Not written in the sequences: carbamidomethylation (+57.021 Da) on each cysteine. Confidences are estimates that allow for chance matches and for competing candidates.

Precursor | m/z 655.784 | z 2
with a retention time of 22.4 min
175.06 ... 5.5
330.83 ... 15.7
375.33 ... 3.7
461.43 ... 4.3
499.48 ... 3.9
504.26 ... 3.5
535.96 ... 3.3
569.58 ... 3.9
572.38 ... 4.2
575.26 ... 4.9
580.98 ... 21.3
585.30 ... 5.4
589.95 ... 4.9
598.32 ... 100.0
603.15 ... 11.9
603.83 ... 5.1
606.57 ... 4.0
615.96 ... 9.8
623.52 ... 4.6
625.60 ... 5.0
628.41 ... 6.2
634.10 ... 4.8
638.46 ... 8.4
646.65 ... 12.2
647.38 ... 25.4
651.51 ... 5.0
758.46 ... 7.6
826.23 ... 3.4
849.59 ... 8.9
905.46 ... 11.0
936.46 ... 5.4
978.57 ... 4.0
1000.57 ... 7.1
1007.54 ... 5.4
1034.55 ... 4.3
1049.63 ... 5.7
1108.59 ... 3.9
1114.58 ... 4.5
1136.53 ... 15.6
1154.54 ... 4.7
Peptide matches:
1. DGSEFDREAER: 99%
Modified residues: none
Calculated monoisotopic mass: 1309.5535 Da
Matched intensity: 51%
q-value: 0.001
Precursor neutral mass: 1309.553 Da
Residues the ladder does not order: G2-D6
Peak identities:
175.06 ... 5.5 "y1"
330.83 ... 15.7 "y5^2"
375.33 ... 3.7 "y3"
461.43 ... 4.3 "?"
499.48 ... 3.9 "?"
504.26 ... 3.5 "y4"
535.96 ... 3.3 "?"
569.58 ... 3.9 "?"
572.38 ... 4.2 "?"
575.26 ... 4.9 "?"
580.98 ... 21.3 "?"
585.30 ... 5.4 "?"
589.95 ... 4.9 "?"
598.32 ... 100.0 "y10^2"
603.15 ... 11.9 "?"
603.83 ... 5.1 "?"
606.57 ... 4.0 "?"
615.96 ... 9.8 "?"
623.52 ... 4.6 "?"
625.60 ... 5.0 "?"
628.41 ... 6.2 "?"
634.10 ... 4.8 "?"
638.46 ... 8.4 "?"
646.65 ... 12.2 "precursor-18^2"
647.38 ... 25.4 "?"
651.51 ... 5.0 "?"
758.46 ... 7.6 "y6-17"
826.23 ... 3.4 "?"
849.59 ... 8.9 "?"
905.46 ... 11.0 "y7-17"
936.46 ... 5.4 "b8"
978.57 ... 4.0 "?"
1000.57 ... 7.1 "?"
1007.54 ... 5.4 "b9"
1034.55 ... 4.3 "y8-17"
1049.63 ... 5.7 "?"
1108.59 ... 3.9 "a10"
1114.58 ... 4.5 "?"
1136.53 ... 15.6 "b10"
1154.54 ... 4.7 "?"

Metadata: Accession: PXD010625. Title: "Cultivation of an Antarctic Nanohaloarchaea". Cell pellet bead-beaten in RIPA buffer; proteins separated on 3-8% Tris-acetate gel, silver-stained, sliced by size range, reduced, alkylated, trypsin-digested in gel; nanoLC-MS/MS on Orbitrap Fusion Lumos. Sample conditions: run type: fraction series; organism: Candidatus Nanohaloarchaeum antarcticus with Halorubrum lacusprofundi (enrichment co-culture); material: cells (whole cell protein extract); extract: SDS-PAGE gel slice, in-gel trypsin digest; fraction: gel slice 52-95 kDa. The digest was prepared with trypsin. The mass spectrometer used for acquisition was Orbitrap Fusion Lumos. Expect fragment mass errors of up to 0.5 m/z.